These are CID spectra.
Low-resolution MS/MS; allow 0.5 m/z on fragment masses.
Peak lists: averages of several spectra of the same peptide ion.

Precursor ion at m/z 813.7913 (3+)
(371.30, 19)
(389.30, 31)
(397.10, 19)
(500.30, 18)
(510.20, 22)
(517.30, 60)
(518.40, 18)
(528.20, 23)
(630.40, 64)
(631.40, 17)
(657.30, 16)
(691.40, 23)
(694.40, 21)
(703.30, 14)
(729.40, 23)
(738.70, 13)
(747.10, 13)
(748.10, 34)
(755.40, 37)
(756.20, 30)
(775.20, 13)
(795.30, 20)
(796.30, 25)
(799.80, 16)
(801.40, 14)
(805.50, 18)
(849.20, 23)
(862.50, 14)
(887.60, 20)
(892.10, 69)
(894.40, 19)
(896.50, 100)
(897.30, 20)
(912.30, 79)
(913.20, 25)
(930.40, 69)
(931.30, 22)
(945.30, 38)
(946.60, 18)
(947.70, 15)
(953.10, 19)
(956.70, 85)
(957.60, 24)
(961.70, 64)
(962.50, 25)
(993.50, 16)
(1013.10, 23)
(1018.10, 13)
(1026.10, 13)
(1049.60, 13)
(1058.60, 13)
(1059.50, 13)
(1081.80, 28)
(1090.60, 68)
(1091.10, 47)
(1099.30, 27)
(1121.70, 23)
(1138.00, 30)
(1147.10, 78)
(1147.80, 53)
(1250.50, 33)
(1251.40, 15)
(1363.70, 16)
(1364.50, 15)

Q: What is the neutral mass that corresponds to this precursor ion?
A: With 1.00728 as the proton mass, (m/z − 1.00728) × 3 = 2438.352 Da.

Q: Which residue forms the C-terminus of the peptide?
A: The residue is lysine (K).

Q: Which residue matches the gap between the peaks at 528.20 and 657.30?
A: The match is glutamate (E): gap 129.10, residue mass 129.04.

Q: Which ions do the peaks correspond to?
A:
m/z 371.30: y3-18
m/z 389.30: y3
m/z 500.30: y4-17 or a5
m/z 510.20: b5-18
m/z 517.30: y4
m/z 518.40: y4 13C
m/z 528.20: b5
m/z 630.40: y5
m/z 631.40: y5 13C
m/z 657.30: b6
m/z 691.40: b13^2
m/z 729.40: y6
m/z 748.10: b14^2
m/z 755.40: y13^2
m/z 892.10: y16^2
m/z 896.50: b17-18^2
m/z 930.40: b9
m/z 931.30: b9 13C
m/z 945.30: y8
m/z 953.10: b18-18^2
m/z 956.70: y17^2
m/z 1013.10: y18^2
m/z 1026.10: b19^2
m/z 1058.60: y9
m/z 1081.80: b20-18^2
m/z 1090.60: b20^2
m/z 1099.30: y20^2
m/z 1147.10: b21^2
m/z 1363.70: b13-18
m/z 1364.50: b13-18 13C

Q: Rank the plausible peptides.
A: EITAIESSVPIQLLESVLQELK, probability 0.99